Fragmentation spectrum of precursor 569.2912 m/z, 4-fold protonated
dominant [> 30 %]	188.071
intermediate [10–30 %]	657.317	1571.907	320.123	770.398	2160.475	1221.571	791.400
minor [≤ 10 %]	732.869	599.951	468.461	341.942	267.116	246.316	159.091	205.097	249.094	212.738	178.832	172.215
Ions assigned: y(1) at 205.097; y(2) at 320.123; b(13) 2+ at 791.400; b(12)-H2O 2+ at 732.869; imm(W) at 159.091
Candidate peptides: {"ETKPKPSHMPWYVLIFDW": 0.60}
Precursor neutral mass: 2273.136 Da

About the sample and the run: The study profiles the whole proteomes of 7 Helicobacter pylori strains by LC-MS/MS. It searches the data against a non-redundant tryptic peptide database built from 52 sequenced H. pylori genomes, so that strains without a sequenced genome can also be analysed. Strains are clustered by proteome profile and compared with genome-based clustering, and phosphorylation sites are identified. Experimental condition: organism: Helicobacter pylori. Enzymatic digestion was performed using trypsin.